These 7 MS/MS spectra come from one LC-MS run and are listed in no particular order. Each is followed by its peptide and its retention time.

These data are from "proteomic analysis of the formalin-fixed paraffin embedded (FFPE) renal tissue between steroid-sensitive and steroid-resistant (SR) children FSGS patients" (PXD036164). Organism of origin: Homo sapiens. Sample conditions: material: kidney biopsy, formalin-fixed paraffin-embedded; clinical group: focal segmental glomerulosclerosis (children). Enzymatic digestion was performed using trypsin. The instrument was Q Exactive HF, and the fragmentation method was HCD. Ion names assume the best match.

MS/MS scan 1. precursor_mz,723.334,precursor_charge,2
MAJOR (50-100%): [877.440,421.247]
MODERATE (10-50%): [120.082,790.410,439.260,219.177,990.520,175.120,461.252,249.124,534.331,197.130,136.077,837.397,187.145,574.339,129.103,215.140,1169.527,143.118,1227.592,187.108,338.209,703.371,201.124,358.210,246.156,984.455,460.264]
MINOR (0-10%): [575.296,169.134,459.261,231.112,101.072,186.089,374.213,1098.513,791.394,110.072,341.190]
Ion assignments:
175.120 → y1
460.264 → y3
575.296 → y4
837.397 → y6
984.455 → y7
1098.513 → y8
1169.527 → y9
249.124 → a2
120.082 → F immonium
Plausible peptides:
1) EFANFDFDVWR | very strong
Probable co-eluting peptide: QLLTLSSELSQAR [z=2] - y2 246.156, y3 374.213, y4 461.252, y7 790.410, y8 877.440, y9 990.520
RT: 62.0 min

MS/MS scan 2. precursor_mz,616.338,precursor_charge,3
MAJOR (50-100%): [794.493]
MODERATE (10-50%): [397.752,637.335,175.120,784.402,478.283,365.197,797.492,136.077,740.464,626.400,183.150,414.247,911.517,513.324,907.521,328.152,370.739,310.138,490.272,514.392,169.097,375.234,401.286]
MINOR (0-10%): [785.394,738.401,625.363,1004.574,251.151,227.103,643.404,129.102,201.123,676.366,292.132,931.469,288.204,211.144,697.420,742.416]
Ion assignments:
175.120 → y1
288.204 → y2
401.286 → y3
643.404 → y5
740.464 → y6
370.739 → y6(2+)
797.492 → y7
911.517 → y8
365.197 → b3
478.283 → b4
676.366 → b6
Plausible peptides:
1) NLHIPTMENGPELILR | very strong
Probable co-eluting peptide: EGDFFFDSLR [z=2] - y3 375.234, y5 637.335, y6 784.402, y7 931.469
RT: 50.6 min

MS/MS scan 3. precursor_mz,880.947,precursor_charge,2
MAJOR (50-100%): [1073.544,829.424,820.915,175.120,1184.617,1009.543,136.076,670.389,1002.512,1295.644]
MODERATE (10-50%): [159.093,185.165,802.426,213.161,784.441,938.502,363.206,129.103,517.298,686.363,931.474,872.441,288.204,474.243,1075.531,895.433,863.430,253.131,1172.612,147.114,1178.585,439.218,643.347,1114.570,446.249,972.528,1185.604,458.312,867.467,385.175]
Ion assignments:
175.120 → y1
288.204 → y2
458.312 → y4
670.389 → y6
784.441 → y7
931.474 → y8
1002.512 → y9
1073.544 → y10
1172.612 → y11
213.161 → b2
867.467 → y8-CH4SO
1009.543 → y10-CH4SO
185.165 → a2
872.441 → precursor-NH3(2+)
Plausible peptides:
1) LVTDC(cam)VAAM(ox)NPDAVLR | very strong
RT: 30.9 min

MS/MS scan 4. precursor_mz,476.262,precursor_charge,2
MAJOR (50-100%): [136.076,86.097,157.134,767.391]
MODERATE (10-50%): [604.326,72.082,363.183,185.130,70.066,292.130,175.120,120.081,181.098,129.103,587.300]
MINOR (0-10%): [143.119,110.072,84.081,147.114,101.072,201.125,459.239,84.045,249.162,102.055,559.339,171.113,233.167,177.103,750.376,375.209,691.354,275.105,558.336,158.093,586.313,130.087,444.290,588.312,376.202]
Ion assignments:
175.120 → y1
363.183 → y3
604.326 → y5
767.391 → y6
185.130 → b2
158.093 → y1-NH3
459.239 → y4-NH3
587.300 → y5-NH3
157.134 → a2
143.119 → int(LG-CO)
171.113 → int(LG)
292.130 → int(YQ)
84.045 → Q-NH3 immonium
86.097 → L/I immonium
101.072 → Q immonium
136.076 → Y immonium
Plausible peptides:
1) ALYQLGMR | very strong
RT: 25.3 min

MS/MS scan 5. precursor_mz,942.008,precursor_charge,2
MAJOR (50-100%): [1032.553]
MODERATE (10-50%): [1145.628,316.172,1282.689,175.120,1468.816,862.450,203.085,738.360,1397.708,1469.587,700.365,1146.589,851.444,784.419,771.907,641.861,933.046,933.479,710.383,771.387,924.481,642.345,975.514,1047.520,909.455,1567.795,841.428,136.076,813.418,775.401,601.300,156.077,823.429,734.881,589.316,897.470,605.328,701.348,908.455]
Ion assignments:
175.120 → y1
775.401 → y6
862.450 → y7
975.514 → y8
1032.553 → y9
1145.628 → y10
1282.689 → y11
641.861 → y11(2+)
1397.708 → y12
734.881 → y13(2+)
1567.795 → y14
784.419 → y14(2+)
203.085 → b2
316.172 → b3
601.300 → b6
738.360 → b7
851.444 → b8
908.455 → b9
933.479 → precursor-NH3(2+)
Plausible peptides:
1) MAIVADHLGLSWTELAR | very strong
RT: 57.8 min

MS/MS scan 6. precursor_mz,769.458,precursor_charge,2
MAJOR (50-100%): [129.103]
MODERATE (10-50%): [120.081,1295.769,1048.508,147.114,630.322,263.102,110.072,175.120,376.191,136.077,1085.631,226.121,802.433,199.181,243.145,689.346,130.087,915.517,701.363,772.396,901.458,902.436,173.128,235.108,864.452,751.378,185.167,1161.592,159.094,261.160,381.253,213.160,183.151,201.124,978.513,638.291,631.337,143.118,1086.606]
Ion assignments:
147.114 → y1
261.160 → y2
689.346 → y6
802.433 → y7
915.517 → y8
1085.631 → y10
1295.769 → y12
243.145 → b2
129.103 → y1-H2O
130.087 → y1-NH3
226.121 → b2-NH3
381.253 → int(PLGL)
Plausible peptides:
1) KNPLGLIIALDENK | very strong
RT: 51.4 min

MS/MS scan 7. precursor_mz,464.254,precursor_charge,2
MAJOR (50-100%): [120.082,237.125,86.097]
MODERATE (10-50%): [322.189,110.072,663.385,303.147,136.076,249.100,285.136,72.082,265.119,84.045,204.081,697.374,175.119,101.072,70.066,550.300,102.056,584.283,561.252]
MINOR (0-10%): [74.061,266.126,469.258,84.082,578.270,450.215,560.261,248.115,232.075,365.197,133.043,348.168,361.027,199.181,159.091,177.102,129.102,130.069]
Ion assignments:
175.119 → y1
322.189 → y2
550.300 → y4
663.385 → y5
265.119 → b2
74.061 → a1
237.125 → a2
86.097 → L/I immonium
120.082 → F immonium
136.076 → Y immonium
Plausible peptides:
1) TYLLDFR | strong
RT: 37.8 min